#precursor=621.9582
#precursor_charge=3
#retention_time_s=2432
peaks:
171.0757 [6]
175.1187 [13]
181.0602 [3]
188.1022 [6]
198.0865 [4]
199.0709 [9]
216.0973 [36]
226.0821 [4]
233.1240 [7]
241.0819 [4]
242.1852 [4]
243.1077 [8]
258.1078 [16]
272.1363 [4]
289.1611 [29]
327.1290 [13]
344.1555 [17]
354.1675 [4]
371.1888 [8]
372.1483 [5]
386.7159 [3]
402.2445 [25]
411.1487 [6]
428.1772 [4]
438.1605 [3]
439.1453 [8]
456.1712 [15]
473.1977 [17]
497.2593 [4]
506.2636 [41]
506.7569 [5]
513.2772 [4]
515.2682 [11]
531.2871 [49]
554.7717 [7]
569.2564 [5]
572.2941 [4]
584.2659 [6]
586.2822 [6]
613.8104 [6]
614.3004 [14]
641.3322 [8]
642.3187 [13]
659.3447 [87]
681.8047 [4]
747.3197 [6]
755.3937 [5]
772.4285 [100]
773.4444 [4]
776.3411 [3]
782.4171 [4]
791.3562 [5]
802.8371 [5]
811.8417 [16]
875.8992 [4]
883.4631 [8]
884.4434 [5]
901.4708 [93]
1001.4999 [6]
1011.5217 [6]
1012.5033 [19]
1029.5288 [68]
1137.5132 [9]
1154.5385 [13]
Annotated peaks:
* 175.1187 = y1
* 776.3411 = y6
* 681.8047 = y11(2+)
* 747.3197 = y12(2+)
* 811.8417 = y13(2+)
* 875.8992 = y14(2+)
* 584.2659 = y14(3+)
* 242.1852 = b2
* 802.8371 = y13-H2O(2+)
Ranking:
  LKEMAEEEKDDLEER [0.90]
Mods: none | Formula: C76H126N20O32S | Theoretical neutral mass: 1862.8568 Da | Error: -2.1 ppm | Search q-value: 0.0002 | Observed mass: 1862.853 Da | Stretches of unproven order: A5-K9, D10-E14

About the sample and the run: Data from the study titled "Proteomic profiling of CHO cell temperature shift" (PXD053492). Species: Cricetulus griseus. The sample: strain: CHO-K1 (monoclonal antibody producing); material: cells; medium: SFM-II; treatment: 37 °C (no shift). Proteins were cut into peptides with trypsin. Recorded with HCD fragmentation (instrument: Orbitrap Eclipse).